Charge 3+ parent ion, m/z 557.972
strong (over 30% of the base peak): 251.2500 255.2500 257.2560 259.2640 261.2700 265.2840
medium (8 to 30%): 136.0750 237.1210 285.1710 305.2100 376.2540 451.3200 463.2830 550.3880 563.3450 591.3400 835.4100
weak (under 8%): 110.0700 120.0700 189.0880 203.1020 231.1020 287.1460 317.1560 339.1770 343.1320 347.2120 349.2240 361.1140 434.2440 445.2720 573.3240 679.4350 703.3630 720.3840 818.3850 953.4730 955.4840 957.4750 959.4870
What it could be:
- (+304.21)-ASQEDASEVK(+304.21) | almost certain
Chemical formula: C58[13C]14H120N14[15N]4O26 | Calculated mass: 1670.8972 Da | Explained intensity: 15% | Bonds covered: 8 of 9 | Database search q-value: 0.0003 | Protein match: E3 ubiquitin protein ligase (Rnf20, G3HJY1) | Observed mass: 1670.894 Da | Residues the ladder does not order: A6-S7
Matched peaks: b1 (376.25), b2-H2O (445.27), y1 (451.32), b2 (463.28), y2 (550.39), a3 (563.35), b3 (591.34), y3 (679.44), b4-NH3 (703.36), b4 (720.38), b5-NH3 (818.39), b5 (835.41)

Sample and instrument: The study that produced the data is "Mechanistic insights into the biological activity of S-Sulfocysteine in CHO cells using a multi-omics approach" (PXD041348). Biological source: Cricetulus griseus. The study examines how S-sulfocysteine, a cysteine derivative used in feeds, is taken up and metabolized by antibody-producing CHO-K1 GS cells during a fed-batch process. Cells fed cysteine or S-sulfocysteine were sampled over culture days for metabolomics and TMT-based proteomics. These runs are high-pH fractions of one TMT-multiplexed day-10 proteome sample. The sample was digested using trypsin. Instrument of acquisition: timsTOF Pro.